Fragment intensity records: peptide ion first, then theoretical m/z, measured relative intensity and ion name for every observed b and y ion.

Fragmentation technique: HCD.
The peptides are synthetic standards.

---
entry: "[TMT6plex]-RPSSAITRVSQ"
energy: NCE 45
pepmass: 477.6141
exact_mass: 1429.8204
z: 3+
mz_values: [1045.564,948.511,942.557,861.479,841.509,774.447,728.425,703.410,657.388,590.326,570.356,549.833,489.278,471.782,421.258,386.271,364.716,333.177,329.198,285.682,234.108,193.639,147.076]
intensity_values: [375,219,156,239,177,385,510,583,135,989,42,31,187,500,884,302,999,31,229,104,552,364,708]
assignment: ["y10","y9","b7","y8","b6","y7","b5","y6","b4","y5","b3","b8++","y4","b7++","b6++","b1","b5++","y3","b4++","b3++","y2","b1++","y1"]

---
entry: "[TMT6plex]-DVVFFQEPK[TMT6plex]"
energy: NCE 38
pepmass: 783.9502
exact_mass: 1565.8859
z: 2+
mz_values: [1222.703,1123.635,1094.572,1024.567,965.529,877.498,837.471,730.430,690.402,602.371,543.334,473.328,444.266,376.276,345.197]
intensity_values: [20,40,130,110,120,100,140,90,290,110,450,999,460,100,470]
assignment: ["y8","y7","b7","y6","b6","y5","b5","y4","b4","y3","b3","y2","b2","y1","b1"]

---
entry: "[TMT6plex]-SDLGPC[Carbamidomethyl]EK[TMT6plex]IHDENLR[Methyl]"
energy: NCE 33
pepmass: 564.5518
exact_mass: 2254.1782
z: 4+
mz_values: [988.461,912.485,910.474,859.418,855.943,827.433,797.390,778.906,729.905,699.387,698.891,689.691,673.363,660.331,651.996,647.002,634.370,613.982,608.659,602.335,570.968,551.958,545.313,532.625,519.607,466.263,455.741,432.229,423.249,416.262,399.199,317.202,302.219,189.135]
intensity_values: [40,20,90,30,80,170,400,240,549,190,220,70,639,649,110,20,180,50,250,999,509,500,470,150,30,60,70,519,130,70,480,20,30,140]
assignment: ["b7","y13++","y7","b6","y12++","y11++","y6","y10++","b9++","b5","y9++","b14+++","b8++","y5","b13+++","y14+++","y8++","b12+++","y13+++","b4","b11+++","y11+++","b3","b10+++","y10+++","y9+++","y7++","b2","y8+++","y3","y6++","b1","y2","y1"]

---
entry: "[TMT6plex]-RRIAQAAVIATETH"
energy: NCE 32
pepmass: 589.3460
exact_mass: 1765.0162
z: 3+
mz_values: [805.981,755.457,690.935,640.412,604.893,548.351,498.817,386.167,257.124,156.077]
intensity_values: [180,420,90,110,80,70,20,20,210,999]
assignment: ["b13++","b12++","b11++","b10++","b9++","b8++","b7++","y3","y2","y1"]

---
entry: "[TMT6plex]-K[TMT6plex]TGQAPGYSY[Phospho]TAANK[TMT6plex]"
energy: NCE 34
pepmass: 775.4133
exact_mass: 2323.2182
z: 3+
mz_values: [1380.640,1283.587,1261.730,1226.566,1098.667,1063.502,976.470,974.982,944.593,917.961,882.442,846.924,796.400,745.497,733.441,726.342,690.824,688.476,674.885,632.393,631.369,613.786,587.428,561.356,549.837,532.255,521.326,490.319,472.800,437.282,376.276,373.252,344.742,294.218]
intensity_values: [70,30,20,20,30,130,80,30,300,60,100,90,110,30,330,70,629,30,270,370,470,40,60,430,290,10,80,330,999,480,210,60,50,40]
assignment: ["y10","y9","b8","y8","b7","y7","y6","b14++","b5","b13++","b12++","b11++","b10++","b3","y5","y11++","y10++","b2","b9++","y4","b8++","y8++","b1","y3","b7++","y7++","b6++","y2","b5++","b4++","y1","b3++","b2++","b1++"]

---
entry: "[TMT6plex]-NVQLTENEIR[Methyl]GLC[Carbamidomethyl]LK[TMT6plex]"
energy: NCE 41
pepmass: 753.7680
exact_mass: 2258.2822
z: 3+
mz_values: [1157.600,1028.557,958.545,914.514,909.011,844.982,819.496,788.440,785.472,762.474,684.424,673.395,649.390,571.340,551.852,489.360,443.282,376.276,344.213]
intensity_values: [150,100,70,140,30,50,400,50,150,70,320,70,290,659,340,210,450,390,999]
assignment: ["b8","b7","y14++","b6","y13++","y12++","y5","y11++","b5","y4","b4","y9++","y3","b3","y7++","y2","b2","y1","b1"]

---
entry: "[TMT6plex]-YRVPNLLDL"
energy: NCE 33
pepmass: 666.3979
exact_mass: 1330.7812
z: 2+
mz_values: [1085.667,972.583,859.499,684.393,648.403,600.851,549.335,543.337,486.795,473.297,430.253,393.234,360.213,247.129,132.102]
intensity_values: [20,30,20,20,30,999,30,340,210,90,70,10,20,80,20]
assignment: ["b7","b6","b5","y6","b3","b8++","b2","b7++","b6++","y4","b5++","b1","y3","y2","y1"]

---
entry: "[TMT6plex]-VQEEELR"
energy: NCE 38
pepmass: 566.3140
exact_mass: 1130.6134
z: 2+
mz_values: [957.509,844.425,803.389,715.382,675.331,586.340,546.288,457.297,417.246,329.239,288.203,175.119]
intensity_values: [90,460,120,260,40,210,110,150,140,230,999,549]
assignment: ["b6","b5","y6","b4","y5","b3","y4","b2","y3","b1","y2","y1"]

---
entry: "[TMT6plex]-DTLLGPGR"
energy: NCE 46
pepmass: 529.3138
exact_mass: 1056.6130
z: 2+
mz_values: [729.434,713.430,672.413,612.383,559.329,499.299,446.245,386.215,345.197,329.193,232.140,175.119]
intensity_values: [300,599,280,120,919,190,999,310,549,180,30,569]
assignment: ["b5","y7","b4","y6","b3","y5","b2","y4","b1","y3","y2","y1"]

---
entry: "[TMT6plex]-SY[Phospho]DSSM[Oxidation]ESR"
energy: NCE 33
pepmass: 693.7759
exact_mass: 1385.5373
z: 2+
mz_values: [1212.433,1125.401,996.358,849.323,762.291,712.293,675.259,391.194,317.202,262.151,175.119]
intensity_values: [80,150,60,100,150,450,999,110,60,869,270]
assignment: ["b8","b7","b6","b5","b4","y6","b3","y3","b1","y2","y1"]

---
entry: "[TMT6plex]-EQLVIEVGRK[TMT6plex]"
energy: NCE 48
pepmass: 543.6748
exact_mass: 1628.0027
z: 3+
mz_values: [1142.746,1029.662,941.551,930.593,817.509,812.508,699.424,688.467,600.355,589.398,515.335,487.271,376.276,359.213,344.737]
intensity_values: [70,70,80,120,60,120,519,80,839,50,140,999,789,599,150]
assignment: ["y8","y7","b6","y6","y5","b5","b4","y4","b3","y3","y7++","b2","y1","b1","y4++"]

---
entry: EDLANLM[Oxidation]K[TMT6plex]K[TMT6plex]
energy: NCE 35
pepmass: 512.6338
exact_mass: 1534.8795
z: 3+
mz_values: [703.926,646.412,589.870,554.352,440.788,376.276,367.270,358.161,245.077]
intensity_values: [58,159,782,999,898,796,652,217,739]
assignment: ["y8++","y7++","y6++","y5++","y3++","y1","y2++","b3","b2"]